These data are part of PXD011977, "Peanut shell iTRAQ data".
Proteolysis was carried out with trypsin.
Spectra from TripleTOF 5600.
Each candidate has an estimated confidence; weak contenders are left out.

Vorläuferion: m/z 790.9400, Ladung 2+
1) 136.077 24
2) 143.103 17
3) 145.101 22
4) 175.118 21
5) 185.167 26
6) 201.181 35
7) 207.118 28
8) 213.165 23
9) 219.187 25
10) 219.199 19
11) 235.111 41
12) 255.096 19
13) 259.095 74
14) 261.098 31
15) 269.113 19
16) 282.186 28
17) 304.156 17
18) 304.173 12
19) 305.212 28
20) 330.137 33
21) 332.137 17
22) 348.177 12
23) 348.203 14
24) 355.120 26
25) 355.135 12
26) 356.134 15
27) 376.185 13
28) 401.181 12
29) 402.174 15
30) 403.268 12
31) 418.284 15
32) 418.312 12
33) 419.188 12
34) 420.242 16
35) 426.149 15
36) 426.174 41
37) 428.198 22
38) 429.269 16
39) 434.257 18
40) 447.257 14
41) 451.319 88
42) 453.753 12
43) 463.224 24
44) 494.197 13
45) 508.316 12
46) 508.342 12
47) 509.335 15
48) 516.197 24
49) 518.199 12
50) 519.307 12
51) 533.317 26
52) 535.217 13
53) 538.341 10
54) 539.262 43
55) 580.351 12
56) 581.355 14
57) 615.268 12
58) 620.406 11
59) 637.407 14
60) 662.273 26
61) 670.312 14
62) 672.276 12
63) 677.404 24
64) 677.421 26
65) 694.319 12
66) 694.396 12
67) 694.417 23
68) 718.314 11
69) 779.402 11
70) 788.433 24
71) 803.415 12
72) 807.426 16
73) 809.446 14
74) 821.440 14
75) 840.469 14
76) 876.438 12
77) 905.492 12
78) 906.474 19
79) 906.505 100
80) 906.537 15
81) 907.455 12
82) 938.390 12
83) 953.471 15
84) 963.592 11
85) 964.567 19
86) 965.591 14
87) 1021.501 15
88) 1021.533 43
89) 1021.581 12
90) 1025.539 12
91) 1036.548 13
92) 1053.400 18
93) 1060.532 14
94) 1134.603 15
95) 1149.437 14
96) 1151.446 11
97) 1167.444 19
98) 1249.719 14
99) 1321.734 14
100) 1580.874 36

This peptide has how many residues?
11 residues in total.

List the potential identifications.
IVSFLDPDGWK[+304.2054] (prob. 0.99)

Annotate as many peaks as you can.
906.505 = y5, 451.319 = y1, 1021.533 = y6, 1580.874 = prec, 282.186 = b3-H2O, 305.212 = cleaved tag, 185.167 = a2, 677.404 = y3-NH3, 694.417 = y3, 1134.603 = y7, 447.257 = b4, 637.407 = y2, 809.446 = y4, 453.753 = y5 2+

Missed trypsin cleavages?
Count: 0.

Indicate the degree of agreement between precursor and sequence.
The m/z should be 790.9349 in theory, so the error is +6.4 ppm.

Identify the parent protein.
Lactoylglutathione lyase (Ahy_A04g021207, A0A445DJL0), residues 263 to 273.